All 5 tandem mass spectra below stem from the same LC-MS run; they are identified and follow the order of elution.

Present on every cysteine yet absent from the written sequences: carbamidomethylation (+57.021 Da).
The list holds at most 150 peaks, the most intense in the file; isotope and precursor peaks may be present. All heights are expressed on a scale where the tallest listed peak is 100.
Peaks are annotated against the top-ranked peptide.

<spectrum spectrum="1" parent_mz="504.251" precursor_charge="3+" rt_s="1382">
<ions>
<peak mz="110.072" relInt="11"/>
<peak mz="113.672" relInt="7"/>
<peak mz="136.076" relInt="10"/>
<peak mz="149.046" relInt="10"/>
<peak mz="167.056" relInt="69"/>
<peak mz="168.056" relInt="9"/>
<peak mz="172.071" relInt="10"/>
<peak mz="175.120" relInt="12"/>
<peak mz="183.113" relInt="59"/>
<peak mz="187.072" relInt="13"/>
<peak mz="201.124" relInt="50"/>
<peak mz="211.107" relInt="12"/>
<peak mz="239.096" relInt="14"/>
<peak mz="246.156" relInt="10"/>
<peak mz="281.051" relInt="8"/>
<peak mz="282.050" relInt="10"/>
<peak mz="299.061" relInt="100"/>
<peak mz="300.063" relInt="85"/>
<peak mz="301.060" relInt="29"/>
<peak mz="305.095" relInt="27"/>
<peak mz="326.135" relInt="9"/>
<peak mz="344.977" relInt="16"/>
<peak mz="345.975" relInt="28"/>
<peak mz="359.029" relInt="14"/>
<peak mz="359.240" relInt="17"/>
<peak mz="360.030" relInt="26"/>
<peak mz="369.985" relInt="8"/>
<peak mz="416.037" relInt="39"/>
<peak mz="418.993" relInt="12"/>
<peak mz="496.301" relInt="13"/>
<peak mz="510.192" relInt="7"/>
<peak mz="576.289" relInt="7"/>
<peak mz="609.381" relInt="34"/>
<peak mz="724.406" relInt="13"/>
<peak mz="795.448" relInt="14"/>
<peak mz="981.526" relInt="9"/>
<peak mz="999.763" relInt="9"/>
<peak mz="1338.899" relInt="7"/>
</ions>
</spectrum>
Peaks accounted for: 175.120 y1 +R, 246.156 y2 +A, 359.240 y3 +I, 496.301 y4 +H, 609.381 y5 +L, 724.406 y6 +D, 795.448 y7 +A, 981.526 y9 +DA, 211.107 b2-H2O, 326.135 b3-H2O, 201.124 a2, 110.072 imm H
Assignment: EVDGQDAADLHIAR picked at isotope +1
How sure: almost certain
Modified residues: none; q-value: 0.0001; From protein: Uncharacterized protein (SMACR_02309, A0A8S8ZVT0); Protein positions: 164-177; Stretches of unproven order: E1-Q5, D6-A7

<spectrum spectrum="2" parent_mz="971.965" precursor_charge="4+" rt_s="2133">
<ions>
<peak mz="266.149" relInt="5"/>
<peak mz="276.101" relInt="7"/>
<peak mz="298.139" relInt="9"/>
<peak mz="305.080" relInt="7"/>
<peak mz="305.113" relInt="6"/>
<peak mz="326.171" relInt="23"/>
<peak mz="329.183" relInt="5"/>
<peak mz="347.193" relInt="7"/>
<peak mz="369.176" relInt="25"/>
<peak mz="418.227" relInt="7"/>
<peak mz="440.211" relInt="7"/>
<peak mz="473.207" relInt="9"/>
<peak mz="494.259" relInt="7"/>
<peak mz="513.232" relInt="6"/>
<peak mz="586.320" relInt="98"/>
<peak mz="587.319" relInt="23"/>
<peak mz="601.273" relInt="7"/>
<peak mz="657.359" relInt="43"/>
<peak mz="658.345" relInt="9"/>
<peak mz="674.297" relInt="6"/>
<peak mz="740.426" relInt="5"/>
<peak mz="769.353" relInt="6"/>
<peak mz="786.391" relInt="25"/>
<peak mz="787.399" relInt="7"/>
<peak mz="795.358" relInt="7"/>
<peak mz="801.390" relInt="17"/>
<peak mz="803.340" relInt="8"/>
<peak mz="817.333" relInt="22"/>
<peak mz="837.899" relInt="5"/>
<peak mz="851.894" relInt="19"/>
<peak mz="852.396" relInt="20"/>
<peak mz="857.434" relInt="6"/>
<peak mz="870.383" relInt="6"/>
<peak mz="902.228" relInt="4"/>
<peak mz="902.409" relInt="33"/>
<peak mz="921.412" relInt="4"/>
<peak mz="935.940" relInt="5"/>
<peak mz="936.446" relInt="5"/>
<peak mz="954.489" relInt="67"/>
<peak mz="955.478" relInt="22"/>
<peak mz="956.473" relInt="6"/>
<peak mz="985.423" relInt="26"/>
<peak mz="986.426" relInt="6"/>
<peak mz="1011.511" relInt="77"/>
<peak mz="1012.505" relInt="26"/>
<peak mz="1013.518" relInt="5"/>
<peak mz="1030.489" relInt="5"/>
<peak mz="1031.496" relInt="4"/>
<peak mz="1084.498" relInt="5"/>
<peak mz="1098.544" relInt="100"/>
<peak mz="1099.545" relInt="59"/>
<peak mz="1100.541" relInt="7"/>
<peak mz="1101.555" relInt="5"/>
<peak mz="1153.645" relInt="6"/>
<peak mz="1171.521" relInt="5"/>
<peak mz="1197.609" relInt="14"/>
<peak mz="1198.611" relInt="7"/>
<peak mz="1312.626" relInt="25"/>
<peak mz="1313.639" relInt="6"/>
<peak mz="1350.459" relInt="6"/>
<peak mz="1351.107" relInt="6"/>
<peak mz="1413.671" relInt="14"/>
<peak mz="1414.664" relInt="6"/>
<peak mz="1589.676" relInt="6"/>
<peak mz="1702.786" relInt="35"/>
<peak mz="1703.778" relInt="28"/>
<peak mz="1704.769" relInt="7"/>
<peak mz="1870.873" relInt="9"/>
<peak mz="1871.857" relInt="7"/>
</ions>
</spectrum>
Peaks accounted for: 347.193 y3 +EAK, 418.227 y4 +A, 586.320 y6 +PA, 657.359 y7 +A, 329.183 y7++, 786.391 y8 +E, 857.434 y9 +A, 954.489 y10 +P, 1011.511 y11 +G, 1098.544 y12 +S, 1197.609 y13 +V, 1312.626 y14 +D, 1413.671 y15 +T, 674.297 b6, 803.340 b7 +E, 902.409 b8 +V, 1030.489 b9 +K, 795.358 b14++, 1702.786 b15 +I, 851.894 b15++, 1870.873 b17 +PA, 935.940 b17++, 298.139 b3-NH3, 1084.498 b10-NH3, 266.149 internal PAP, 276.101 internal M[Oxidation]Q, 326.171 internal PVE, 369.176 internal PAEA, 440.211 internal PAAEA, 473.207 internal PVEM[Oxidation], 494.259 internal PAPVE, 587.319 y6 isotope, 787.399 y8 isotope, 852.396 b15++ isotope, 936.446 b17++ isotope, 1031.496 b9 isotope, 1099.545 y12 isotope, 1100.541 y12 2nd isotope, 1198.611 y13 isotope, 1313.639 y14 isotope, 1414.664 y15 isotope, 1703.778 b15 isotope, 1704.769 b15 2nd isotope
Assignment: KEGETEEVKAEETEIPAPVEM[Oxidation]QTDVSGPAEAPAAEAK picked at isotope +1
How sure: highly likely
Modified residues: oxidation on M21; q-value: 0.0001; From protein: SAM-dependent MTase RsmB/NOP-type domain-containing protein (SMACR_01688, A0A8S9A375); Protein positions: 844-880; Stretches of unproven order: K1-E6, A10-E14, P16-A17, P18-Q22, P32-A33, E35-K37

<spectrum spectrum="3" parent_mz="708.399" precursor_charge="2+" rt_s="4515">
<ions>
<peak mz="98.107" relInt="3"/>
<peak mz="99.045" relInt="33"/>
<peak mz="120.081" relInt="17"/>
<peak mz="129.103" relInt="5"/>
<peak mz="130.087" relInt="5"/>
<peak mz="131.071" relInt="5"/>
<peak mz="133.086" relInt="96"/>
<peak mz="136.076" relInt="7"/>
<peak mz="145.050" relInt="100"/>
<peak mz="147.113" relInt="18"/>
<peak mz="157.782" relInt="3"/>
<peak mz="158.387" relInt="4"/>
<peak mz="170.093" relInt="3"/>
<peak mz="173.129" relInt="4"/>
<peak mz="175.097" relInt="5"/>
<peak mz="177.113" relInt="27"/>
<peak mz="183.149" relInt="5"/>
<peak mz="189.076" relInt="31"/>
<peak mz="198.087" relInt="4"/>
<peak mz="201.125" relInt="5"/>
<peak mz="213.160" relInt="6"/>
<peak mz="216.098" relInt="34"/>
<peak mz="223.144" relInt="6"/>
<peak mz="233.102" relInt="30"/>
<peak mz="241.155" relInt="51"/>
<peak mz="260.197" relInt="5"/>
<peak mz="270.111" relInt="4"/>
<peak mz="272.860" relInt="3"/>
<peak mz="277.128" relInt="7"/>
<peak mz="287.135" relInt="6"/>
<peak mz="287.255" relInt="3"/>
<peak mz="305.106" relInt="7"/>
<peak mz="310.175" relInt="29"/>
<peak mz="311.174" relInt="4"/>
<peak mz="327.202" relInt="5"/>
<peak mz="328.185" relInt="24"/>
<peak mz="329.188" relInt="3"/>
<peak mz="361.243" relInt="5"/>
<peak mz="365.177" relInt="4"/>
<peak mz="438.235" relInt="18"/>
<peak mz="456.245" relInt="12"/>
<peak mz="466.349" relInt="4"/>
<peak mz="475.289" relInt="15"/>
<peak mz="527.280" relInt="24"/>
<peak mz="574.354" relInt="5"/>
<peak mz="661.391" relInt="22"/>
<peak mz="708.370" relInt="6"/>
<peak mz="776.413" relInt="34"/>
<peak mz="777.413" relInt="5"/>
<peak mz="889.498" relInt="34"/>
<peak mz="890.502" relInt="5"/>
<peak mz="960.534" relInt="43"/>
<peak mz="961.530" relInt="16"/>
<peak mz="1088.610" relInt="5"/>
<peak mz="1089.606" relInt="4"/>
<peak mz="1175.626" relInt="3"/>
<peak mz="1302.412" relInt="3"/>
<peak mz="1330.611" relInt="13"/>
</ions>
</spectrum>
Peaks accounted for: 147.113 y1 +K, 260.197 y2 +L, 361.243 y3 +T, 475.289 y4 +N, 574.354 y5 +V, 661.391 y6 +S, 776.413 y7 +D, 889.498 y8 +L, 960.534 y9 +A, 1088.610 y10 +Q, 1175.626 y11 +S, 241.155 b2 +[Formyl]-VL, 328.185 b3 +S, 456.245 b4 +Q, 527.280 b5 +A, 129.103 y1-H2O, 130.087 y1-NH3, 223.144 b2-H2O, 310.175 b3-H2O, 438.235 b4-H2O, 213.160 a2, 173.129 internal LS-CO, 198.087 internal SQ-H2O, 201.125 internal LS, 216.098 internal SQ, 287.135 internal SQA, 329.188 b3 isotope, 777.413 y7 isotope, 890.502 y8 isotope, 961.530 y9 isotope, 1089.606 y10 isotope
Assignment: [Formyl]-VLSQALDSVNTLK
How sure: highly likely
Modified residues: formylation on the N-terminus; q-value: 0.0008; From protein: Leukotriene A-4 hydrolase homolog (SMACR_09169, A0A8S9A0X3); Protein positions: 747-759; Stretches of unproven order: V1-L2

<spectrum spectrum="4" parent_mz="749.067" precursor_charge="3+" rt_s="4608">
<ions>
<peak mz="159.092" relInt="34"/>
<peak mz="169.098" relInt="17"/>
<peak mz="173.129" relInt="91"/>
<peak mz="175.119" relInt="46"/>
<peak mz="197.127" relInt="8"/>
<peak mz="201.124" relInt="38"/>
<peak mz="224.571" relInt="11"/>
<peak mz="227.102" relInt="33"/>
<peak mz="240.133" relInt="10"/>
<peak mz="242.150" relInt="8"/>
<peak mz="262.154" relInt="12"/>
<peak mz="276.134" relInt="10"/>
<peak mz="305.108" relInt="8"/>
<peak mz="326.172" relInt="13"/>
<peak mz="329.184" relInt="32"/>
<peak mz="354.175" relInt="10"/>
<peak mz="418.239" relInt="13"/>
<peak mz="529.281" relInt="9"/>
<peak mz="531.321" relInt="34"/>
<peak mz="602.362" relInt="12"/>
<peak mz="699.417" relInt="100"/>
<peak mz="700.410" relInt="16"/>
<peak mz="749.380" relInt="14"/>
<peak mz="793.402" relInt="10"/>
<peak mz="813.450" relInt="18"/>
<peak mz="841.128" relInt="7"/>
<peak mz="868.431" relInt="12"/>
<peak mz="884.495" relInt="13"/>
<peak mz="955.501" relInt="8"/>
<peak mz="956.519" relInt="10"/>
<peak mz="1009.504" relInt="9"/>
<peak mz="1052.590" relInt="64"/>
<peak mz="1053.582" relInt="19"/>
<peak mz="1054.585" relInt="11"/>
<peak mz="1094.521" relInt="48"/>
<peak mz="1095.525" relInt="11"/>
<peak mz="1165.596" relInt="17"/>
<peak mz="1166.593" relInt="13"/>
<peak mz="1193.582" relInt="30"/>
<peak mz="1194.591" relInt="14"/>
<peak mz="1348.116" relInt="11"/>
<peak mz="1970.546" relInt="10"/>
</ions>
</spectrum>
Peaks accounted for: 175.119 y1 +R, 418.239 y4 +TAA, 531.321 y5 +L, 602.362 y6 +A, 699.417 y7 +P, 813.450 y8 +N, 884.495 y9 +A, 1052.590 y11 +PA, 793.402 y15++, 201.124 b2 +SI, 329.184 b3 +Q, 1094.521 b9, 1193.582 b10 +V, 529.281 b5-H2O, 173.129 a2, 1165.596 a10, 169.098 internal PA, 197.127 internal VP, 240.133 internal PAA, 242.150 internal IQ, 276.134 internal QF, 354.175 internal PAAN, 159.092 imm W, 1095.525 b9 isotope, 1166.593 a10 isotope, 1194.591 b10 isotope
Assignment: SIQFALWPEVPAANPALTAAR, carrying a sodium ion in place of a proton (+21.982 Da) at an undetermined site
How sure: highly likely
From protein: leucine--tRNA ligase (SMACR_08166, A0A8S8ZKG9); Protein positions: 925-945

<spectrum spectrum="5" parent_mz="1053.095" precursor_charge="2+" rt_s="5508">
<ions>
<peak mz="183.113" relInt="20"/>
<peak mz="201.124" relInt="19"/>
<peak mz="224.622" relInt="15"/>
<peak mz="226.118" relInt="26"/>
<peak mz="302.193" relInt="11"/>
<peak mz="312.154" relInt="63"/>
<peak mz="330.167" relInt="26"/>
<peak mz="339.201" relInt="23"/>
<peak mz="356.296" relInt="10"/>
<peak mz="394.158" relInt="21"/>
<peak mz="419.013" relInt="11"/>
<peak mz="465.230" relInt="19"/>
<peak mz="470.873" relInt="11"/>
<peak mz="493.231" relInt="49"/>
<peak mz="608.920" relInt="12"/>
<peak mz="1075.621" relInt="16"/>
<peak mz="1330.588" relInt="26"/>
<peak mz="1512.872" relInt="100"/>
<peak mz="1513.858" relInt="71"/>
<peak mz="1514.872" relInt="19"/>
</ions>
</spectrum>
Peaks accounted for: 1075.621 y9, 1512.872 y13, 201.124 b2 +VT, 330.167 b3 +E, 493.231 b4 +Y, 183.113 b2-H2O, 312.154 b3-H2O, 226.118 internal PQ
Assignment: VTEYVPQIVAFVEQIIQK picked at isotope +1
How sure: highly likely
Modified residues: none; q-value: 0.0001; From protein: cysteine--tRNA ligase (SMACR_03362, A0A8S8ZV43); Protein positions: 287-304; Stretches of unproven order: V1-T2, P6-V9, A10-K18

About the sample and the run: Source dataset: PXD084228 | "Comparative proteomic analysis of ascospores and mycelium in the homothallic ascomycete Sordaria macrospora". Organism of origin: Sordaria macrospora. The study compares the proteomes of wild-type Sordaria macrospora sexual spores (ascospores) and vegetative mycelium to understand spore stress resistance. Three biological replicates per stage were analysed by label-free quantitative LC-MS after gel fractionation of each sample. Sample details: genotype: wild type; medium: SWG medium. The protease used was trypsin. Acquisition details: instrument Q Exactive HF, fragmentation HCD.